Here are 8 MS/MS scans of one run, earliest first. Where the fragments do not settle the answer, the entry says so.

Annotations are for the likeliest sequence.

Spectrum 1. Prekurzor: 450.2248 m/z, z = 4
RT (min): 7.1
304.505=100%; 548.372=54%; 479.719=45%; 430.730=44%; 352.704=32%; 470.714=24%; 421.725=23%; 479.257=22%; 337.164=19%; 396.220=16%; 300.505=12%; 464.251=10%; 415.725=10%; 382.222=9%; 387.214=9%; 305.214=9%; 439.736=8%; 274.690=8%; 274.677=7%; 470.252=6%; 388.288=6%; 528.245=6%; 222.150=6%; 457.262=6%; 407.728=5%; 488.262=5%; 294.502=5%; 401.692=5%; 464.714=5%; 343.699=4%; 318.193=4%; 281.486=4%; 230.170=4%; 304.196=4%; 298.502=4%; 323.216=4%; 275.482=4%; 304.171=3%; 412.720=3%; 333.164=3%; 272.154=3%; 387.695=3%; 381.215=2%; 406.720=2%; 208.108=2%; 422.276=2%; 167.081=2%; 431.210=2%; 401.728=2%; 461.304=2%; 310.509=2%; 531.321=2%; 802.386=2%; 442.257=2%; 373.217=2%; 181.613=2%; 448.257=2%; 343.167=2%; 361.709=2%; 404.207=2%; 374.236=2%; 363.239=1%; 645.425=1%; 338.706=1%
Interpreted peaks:
- y2, 548.37
- y2^2, 274.69
- y3, 645.43
- y3^2, 323.22
- b2^2, 274.68
- b3^2, 318.19
- b4^2, 401.69
- b2-17, 531.32
- b4-98^2, 352.70
- b5-98^2, 396.22
- b6-98^2, 479.72
- b7-98^2, 528.25
- whole tag, 305.21
Likeliest peptide: [+304.2071]-SRSS[+79.9663]SS[+79.9663]PPPK[+304.2071] (prob. 80%); alternatively [+304.2071]-SRS[+79.9663]SSS[+79.9663]PPPK[+304.2071] (prob. 10%)
Species: Homo sapiens

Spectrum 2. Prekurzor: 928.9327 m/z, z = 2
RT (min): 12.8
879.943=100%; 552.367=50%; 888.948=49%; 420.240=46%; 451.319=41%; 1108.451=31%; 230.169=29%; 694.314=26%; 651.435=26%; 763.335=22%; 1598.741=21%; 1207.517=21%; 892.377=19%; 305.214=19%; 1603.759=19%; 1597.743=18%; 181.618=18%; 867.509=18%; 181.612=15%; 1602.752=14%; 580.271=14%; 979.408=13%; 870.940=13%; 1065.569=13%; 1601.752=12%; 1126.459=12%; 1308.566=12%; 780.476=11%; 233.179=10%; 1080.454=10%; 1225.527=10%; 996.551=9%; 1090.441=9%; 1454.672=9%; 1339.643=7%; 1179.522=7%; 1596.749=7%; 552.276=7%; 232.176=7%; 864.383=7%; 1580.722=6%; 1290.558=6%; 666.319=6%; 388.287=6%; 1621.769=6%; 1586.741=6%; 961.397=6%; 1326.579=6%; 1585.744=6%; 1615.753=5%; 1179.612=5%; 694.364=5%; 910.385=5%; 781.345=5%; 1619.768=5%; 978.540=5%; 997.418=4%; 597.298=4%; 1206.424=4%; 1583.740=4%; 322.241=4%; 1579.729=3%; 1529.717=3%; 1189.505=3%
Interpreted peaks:
- y1, 451.32
- y2, 552.37
- y3, 651.44
- y4, 780.48
- y5, 867.51
- y6, 996.55
- b1, 420.24
- b2, 580.27
- b3, 694.31
- b7, 1206.42
- y6-18, 978.54
- y7-98, 1065.57
- y8-98, 1179.61
- y9-98, 1339.64
- b4-98, 763.34
- b5-98, 892.38
- b6-98, 979.41
- b7-98, 1108.45
- b8-98, 1207.52
- b9-98, 1308.57
- a2, 552.28
- a3, 666.32
- precursor-98^2, 879.94
- whole tag, 305.21
Likeliest peptide: [+304.2071]-DC[+57.0215]NS[+79.9663]ESEVTK[+304.2071] (prob. 75%); alternatively [+304.2071]-DC[+57.0215]NSES[+79.9663]EVTK[+304.2071] (prob. 25%)
Species: Homo sapiens

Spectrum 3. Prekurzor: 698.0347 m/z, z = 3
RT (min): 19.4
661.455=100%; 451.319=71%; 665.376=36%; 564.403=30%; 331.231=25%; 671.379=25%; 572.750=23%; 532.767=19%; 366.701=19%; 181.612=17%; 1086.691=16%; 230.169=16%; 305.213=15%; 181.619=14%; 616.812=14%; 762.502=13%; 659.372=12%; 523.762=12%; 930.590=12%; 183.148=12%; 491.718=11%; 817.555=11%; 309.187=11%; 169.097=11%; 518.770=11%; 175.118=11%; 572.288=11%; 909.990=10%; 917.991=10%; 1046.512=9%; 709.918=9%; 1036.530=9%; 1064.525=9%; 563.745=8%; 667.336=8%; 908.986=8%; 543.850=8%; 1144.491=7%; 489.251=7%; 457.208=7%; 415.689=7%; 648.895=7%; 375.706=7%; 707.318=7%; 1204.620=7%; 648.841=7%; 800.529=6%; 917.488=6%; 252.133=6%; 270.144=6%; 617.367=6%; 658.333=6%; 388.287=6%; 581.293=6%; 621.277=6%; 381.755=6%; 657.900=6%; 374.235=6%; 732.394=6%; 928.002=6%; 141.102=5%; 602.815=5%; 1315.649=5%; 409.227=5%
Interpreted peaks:
- y1, 451.32
- y2, 564.40
- y3, 661.46
- y3^2, 331.23
- y4, 762.50
- y4^2, 381.76
- y6, 930.59
- b4^2, 415.69
- b3-98, 617.37
- b3-98^2, 309.19
- b4-98, 732.39
- b4-98^2, 366.70
- b5-18^2, 457.21
- b7-98^2, 489.25
- b8-98, 1064.53
- b8-18, 1144.49
- b8-98^2, 532.77
- b8-18^2, 572.75
- b9-98^2, 581.29
- b9-18^2, 621.28
- b10-98^2, 616.81
- b11-98^2, 667.34
- b11-18^2, 707.32
- precursor-98^3, 665.38
- int. PA-28, 141.10
- int. PA, 169.10
- int. PAT-18, 252.13
- int. PAT, 270.14
- whole tag, 305.21
Likeliest peptide: [+304.2071]-RSS[+79.9663]DTSGSPATPLK[+304.2071] (prob. 60%); alternatively [+304.2071]-RS[+79.9663]SDTSGSPATPLK[+304.2071] (prob. 35%)
Species: Homo sapiens

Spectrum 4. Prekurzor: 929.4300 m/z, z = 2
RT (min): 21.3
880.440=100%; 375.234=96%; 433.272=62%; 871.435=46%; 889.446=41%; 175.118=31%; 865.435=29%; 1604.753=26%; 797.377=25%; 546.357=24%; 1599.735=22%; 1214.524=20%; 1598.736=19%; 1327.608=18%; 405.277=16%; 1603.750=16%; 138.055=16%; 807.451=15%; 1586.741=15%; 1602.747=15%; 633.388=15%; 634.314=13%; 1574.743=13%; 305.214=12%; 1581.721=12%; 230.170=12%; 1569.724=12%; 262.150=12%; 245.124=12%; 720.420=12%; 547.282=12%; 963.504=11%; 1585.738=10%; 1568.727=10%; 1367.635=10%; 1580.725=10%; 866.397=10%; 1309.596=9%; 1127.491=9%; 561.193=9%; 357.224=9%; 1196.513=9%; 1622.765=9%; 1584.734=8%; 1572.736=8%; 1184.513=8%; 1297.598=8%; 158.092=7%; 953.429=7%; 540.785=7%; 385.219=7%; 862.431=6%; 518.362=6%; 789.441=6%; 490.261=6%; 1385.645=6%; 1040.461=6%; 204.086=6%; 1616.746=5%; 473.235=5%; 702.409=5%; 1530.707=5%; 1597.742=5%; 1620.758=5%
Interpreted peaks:
- y1, 175.12
- y2, 262.15
- y3, 375.23
- y4, 490.26
- y5, 547.28
- y6, 634.31
- y7, 797.38
- b1, 433.27
- b2, 546.36
- b3, 633.39
- b4, 720.42
- b5, 807.45
- y1-17, 158.09
- y2-17, 245.12
- y3-18, 357.22
- y4-17, 473.24
- y8-98, 866.40
- y9-98, 953.43
- y10-98, 1040.46
- y11-98, 1127.49
- y12-98, 1214.52
- y13-98, 1327.61
- b4-18, 702.41
- b5-18, 789.44
- b7-98, 963.50
- b11-98, 1385.65
- a1, 405.28
- a2, 518.36
- precursor-98^2, 880.44
- whole tag, 305.21
Likeliest peptide: [+304.2071]-QLSSSSS[+79.9663]YSGDISR (prob. 95%); alternatively [+304.2071]-QLSSSS[+79.9663]SYSGDISR (prob. 5%)
Intensity explained: 57% | Species: Homo sapiens

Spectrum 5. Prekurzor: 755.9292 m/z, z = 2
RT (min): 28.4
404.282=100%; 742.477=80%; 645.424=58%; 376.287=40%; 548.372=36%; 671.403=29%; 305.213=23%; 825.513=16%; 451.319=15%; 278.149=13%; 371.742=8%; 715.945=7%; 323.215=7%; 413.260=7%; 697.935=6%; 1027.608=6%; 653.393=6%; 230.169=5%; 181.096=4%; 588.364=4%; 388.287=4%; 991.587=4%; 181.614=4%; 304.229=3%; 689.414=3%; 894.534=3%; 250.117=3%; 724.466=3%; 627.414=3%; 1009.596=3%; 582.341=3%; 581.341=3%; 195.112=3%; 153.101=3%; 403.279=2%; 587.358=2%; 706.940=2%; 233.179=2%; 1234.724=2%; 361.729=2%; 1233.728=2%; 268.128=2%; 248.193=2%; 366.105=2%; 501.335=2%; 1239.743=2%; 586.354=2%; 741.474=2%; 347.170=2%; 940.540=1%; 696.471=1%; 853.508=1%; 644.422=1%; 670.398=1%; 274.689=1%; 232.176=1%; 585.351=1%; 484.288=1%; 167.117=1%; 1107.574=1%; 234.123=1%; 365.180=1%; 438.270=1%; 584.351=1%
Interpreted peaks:
- y1, 451.32
- y2, 548.37
- y3, 645.42
- y4, 742.48
- y4^2, 371.74
- y7, 1107.57
- b1, 404.28
- b2, 501.34
- b3, 588.36
- y3-18, 627.41
- y4-18, 724.47
- y5-98, 825.51
- y5-98^2, 413.26
- y7-98, 1009.60
- b4-98, 671.40
- a1, 376.29
- precursor-98^2, 706.94
- int. PP-28, 167.12
- int. PP, 195.11
- int. PST[+79.9663], 366.11
- whole tag, 305.21
Likeliest peptide: [+304.2071]-VPST[+79.9663]PPPK[+304.2071] (prob. 99%)
Intensity explained: 78% | Species: Homo sapiens

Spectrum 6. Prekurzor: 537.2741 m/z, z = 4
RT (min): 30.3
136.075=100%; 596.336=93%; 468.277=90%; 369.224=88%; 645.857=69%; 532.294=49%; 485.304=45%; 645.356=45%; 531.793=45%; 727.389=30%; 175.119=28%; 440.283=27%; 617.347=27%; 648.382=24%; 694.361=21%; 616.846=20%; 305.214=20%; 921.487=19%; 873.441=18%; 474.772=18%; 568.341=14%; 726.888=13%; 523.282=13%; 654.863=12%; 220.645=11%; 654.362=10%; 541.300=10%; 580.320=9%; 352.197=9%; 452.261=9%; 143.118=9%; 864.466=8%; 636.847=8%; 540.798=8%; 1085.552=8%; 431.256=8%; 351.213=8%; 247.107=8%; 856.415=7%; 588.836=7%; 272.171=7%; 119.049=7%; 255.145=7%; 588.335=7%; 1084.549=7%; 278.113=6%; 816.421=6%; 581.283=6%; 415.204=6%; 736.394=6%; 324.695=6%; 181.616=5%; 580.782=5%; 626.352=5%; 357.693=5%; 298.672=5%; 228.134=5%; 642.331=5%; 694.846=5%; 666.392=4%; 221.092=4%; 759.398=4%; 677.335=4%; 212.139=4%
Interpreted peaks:
- y1, 175.12
- y2, 272.17
- y3, 369.22
- y10^2, 580.78
- b1, 468.28
- b2, 596.34
- b3, 759.40
- b4, 816.42
- b5, 873.44
- y2-17, 255.15
- y3-18, 351.21
- y3-17, 352.20
- y4-98, 452.26
- y6-98, 648.38
- y6-98^2, 324.70
- y8-98^2, 431.26
- y9-98^2, 474.77
- y10-98^2, 531.79
- y11-98^2, 588.34
- y12-98^2, 616.85
- y13-98^2, 645.36
- y14-98^2, 726.89
- b5-17, 856.42
- a1, 440.28
- a2, 568.34
- int. YG, 221.09
- int. LN, 228.13
- int. YGG, 278.11
- int. NSGR, 415.20
- imm. Y, 136.08
- whole tag, 305.21
- y10-98^2 M+1, 532.29
- y10^2 M+1, 581.28
- y11-98^2 M+1, 588.84
- y12-98^2 M+1, 617.35
- y13-98^2 M+1, 645.86
Likeliest peptide: [+304.2071]-YQYGGLNSGRPVT[+79.9663]PPR (prob. 99%)
Intensity explained: 76% | Species: Homo sapiens

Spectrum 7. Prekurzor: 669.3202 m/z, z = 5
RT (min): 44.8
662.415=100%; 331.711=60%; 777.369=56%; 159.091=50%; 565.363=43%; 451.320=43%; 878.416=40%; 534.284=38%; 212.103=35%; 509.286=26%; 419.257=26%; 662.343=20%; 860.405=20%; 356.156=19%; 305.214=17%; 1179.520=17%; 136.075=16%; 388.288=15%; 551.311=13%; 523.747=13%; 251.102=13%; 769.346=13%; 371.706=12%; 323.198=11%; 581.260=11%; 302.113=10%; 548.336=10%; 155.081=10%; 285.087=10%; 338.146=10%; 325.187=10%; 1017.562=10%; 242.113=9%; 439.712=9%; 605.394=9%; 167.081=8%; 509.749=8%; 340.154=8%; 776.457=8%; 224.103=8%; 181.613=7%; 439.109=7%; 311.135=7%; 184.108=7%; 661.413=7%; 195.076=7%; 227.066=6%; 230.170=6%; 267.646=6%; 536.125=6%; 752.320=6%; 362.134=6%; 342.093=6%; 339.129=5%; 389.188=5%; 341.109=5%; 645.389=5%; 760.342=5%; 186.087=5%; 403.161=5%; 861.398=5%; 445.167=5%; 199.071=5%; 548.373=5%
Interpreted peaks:
- y1, 451.32
- y2, 565.36
- y3, 662.42
- y3^2, 331.71
- y4, 776.46
- y7, 1017.56
- y7^2, 509.29
- b1, 419.26
- b2, 534.28
- b3, 662.34
- b4, 777.37
- b5, 878.42
- b7, 1179.52
- y2-17, 548.34
- y3-17, 645.39
- y3-17^2, 323.20
- b4-17, 760.34
- b5-18, 860.41
- b5-17, 861.40
- int. PG, 155.08
- int. NP-28, 184.11
- int. GQ, 186.09
- int. NP, 212.10
- int. PGS-18, 224.10
- int. PGS, 242.11
- int. WD, 302.11
- int. PNL, 325.19
- int. PGSN, 356.16
- int. DTW, 403.16
- imm. Y, 136.08
- imm. W, 159.09
- whole tag, 305.21
Likeliest peptide: [+304.2071]-NDQDTWDYTNPNLSGQGDPGSNPNK[+304.2071] (prob. 90%)
Intensity explained: 74% | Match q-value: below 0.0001 | Species: Homo sapiens

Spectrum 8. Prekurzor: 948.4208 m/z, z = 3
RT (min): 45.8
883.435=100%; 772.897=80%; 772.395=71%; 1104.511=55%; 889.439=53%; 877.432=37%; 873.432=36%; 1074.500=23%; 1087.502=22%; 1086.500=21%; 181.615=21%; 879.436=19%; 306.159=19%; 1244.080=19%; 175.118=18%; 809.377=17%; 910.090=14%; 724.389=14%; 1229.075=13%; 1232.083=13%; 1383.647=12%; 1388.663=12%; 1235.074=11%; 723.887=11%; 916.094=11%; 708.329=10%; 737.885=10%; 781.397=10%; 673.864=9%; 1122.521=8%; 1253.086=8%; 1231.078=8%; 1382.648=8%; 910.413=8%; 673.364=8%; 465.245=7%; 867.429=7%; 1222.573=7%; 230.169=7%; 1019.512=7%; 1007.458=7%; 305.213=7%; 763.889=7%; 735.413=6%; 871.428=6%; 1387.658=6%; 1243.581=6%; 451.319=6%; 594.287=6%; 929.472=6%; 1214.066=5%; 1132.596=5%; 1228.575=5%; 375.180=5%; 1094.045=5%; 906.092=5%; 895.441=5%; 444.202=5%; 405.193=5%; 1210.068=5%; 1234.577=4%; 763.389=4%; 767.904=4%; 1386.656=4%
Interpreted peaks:
- y1, 175.12
- y2, 306.16
- b1, 465.25
- b2, 594.29
- b3, 708.33
- b4, 809.38
- b6, 1019.51
- b7, 1132.60
- b9^2, 673.36
- b10^2, 737.89
- y3-98, 375.18
- y8-98, 910.41
- y9-98, 1007.46
- y10-98, 1104.51
- b11-98^2, 772.40
- whole tag, 305.21
- b9^2 M+1, 673.86
- b11-98^2 M+1, 772.90
Likeliest peptide: [+304.2071]-C[+57.0215]ENTPLIGRES[+79.9663]PPPSYTSS[+79.9663]MR (prob. 75%); alternatively [+304.2071]-C[+57.0215]ENTPLIGRES[+79.9663]PPPSYTS[+79.9663]SMR (prob. 10%); alternatively [+304.2071]-C[+57.0215]ENTPLIGRES[+79.9663]PPPS[+79.9663]YTSSMR (prob. 10%)
Species: Homo sapiens

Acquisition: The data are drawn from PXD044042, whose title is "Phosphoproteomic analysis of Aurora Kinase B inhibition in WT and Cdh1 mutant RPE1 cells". Sample origin: Homo sapiens. Sample details: strain: RPE1; material: cells; tmt mix: wild type and Cdh1 mutant, barasertib and untreated. Proteolysis was carried out with trypsin. Fragmentation: HCD; instrument: Orbitrap Eclipse.